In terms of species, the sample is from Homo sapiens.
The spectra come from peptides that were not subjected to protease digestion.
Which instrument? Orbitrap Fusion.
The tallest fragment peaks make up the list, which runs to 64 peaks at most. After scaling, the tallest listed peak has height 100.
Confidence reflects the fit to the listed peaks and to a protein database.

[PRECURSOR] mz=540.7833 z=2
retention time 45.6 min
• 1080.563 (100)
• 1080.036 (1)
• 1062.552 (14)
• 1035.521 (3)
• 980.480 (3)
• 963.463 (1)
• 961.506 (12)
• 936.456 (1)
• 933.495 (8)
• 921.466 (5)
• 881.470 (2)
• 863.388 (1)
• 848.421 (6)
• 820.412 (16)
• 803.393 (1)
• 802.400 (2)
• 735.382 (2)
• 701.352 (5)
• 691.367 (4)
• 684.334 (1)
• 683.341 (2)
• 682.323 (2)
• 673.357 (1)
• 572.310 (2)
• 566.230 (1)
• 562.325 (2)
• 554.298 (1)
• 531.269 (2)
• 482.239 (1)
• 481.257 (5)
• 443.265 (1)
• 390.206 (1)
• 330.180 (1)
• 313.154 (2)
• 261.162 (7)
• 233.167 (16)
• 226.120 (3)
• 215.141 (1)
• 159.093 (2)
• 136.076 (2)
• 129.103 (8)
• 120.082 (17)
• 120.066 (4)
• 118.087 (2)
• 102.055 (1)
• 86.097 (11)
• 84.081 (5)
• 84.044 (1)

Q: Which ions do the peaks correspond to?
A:
m/z 84.044: immonium E-H2O
m/z 84.081: immonium K-NH3
m/z 86.097: immonium L/I
m/z 102.055: y1-H2O
m/z 120.066: y1
m/z 120.082: immonium F
m/z 215.141: y2-H2O
m/z 233.167: a2
m/z 261.162: b2
m/z 330.180: internal SNK
m/z 390.206: b3
m/z 443.265: internal SNKL
m/z 481.257: b8^2+
m/z 562.325: y5
m/z 673.357: y6-H2O
m/z 691.367: y6
m/z 802.400: y7-H2O
m/z 820.412: y7
m/z 848.421: b7
m/z 933.495: y8
m/z 961.506: b8
m/z 1080.563: p

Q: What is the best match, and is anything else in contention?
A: FLEESNKLT (99%)